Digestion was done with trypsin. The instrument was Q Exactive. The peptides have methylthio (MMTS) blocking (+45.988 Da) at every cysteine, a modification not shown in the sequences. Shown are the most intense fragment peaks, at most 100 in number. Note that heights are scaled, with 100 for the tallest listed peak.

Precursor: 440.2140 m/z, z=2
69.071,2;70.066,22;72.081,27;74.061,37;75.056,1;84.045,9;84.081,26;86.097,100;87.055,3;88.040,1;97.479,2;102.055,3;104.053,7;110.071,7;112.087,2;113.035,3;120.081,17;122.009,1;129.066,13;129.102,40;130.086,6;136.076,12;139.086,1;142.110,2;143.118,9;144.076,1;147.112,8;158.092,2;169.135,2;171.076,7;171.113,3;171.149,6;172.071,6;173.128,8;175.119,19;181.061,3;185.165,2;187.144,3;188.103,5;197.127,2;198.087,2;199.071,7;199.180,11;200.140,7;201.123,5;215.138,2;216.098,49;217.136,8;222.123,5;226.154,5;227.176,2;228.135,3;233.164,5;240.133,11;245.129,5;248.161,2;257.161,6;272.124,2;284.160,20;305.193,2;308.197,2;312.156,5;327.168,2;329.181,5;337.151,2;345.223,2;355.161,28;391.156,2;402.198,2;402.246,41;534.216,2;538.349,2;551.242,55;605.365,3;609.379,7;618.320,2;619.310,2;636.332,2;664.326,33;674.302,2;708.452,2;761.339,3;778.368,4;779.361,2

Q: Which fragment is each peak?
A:
mz,ion
72.081,Imm-V
74.061,a1
86.097,Imm-L/I
87.055,Imm-N
112.087,Imm-R-NH3
129.066,internal GA
143.118,internal AV-CO
158.092,y1-NH3
171.113,internal AV
175.119,y1
188.103,a2
198.087,b2-H2O
199.071,b2-NH3
200.140,internal NL-CO
216.098,b2
228.135,internal NL
257.161,y2-NH3
312.156,b3-NH3
329.181,b3
345.223,y3
402.246,y4
534.216,y5-NH3
551.242,y5
664.326,y6
761.339,y7-NH3
778.368,y7

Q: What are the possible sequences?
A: {"TNLCGAVR": "very strong"}

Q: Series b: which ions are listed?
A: b2 and b3.

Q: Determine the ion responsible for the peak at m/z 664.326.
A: What appears at m/z 664.326 is y6, namely the last 6 residues (LCGAVR), charge 1+.

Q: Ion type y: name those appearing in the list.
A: y1, y3, y4, y5, y6 and y7.